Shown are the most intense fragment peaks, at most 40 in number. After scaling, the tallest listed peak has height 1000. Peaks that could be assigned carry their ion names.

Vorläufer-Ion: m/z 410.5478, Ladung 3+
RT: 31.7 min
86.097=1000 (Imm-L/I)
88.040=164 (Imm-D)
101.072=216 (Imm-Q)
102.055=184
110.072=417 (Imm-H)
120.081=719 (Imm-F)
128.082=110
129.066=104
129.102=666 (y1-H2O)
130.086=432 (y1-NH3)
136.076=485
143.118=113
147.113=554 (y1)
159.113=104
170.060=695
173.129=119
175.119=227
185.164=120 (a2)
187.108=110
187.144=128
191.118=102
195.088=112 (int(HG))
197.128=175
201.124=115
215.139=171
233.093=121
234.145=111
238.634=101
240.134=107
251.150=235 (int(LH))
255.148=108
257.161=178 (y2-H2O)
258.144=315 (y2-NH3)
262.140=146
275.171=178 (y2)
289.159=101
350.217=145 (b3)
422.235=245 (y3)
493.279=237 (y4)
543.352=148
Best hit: VLHGNTDAFQK
Confidence: confident
Monoisotopic mass: 1228.6200 Da; Mass error: +1.2 ppm; Share of listed intensity explained: 60%; Measured neutral mass: 1228.622 Da; Order not fixed by the main ion series: V1-H3, G4-D7

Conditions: The study covers Caenorhabditis elegans and Homo sapiens. Protein cleavage by trypsin. Peptides were fragmented with HCD and the spectra were recorded on Q Exactive HF.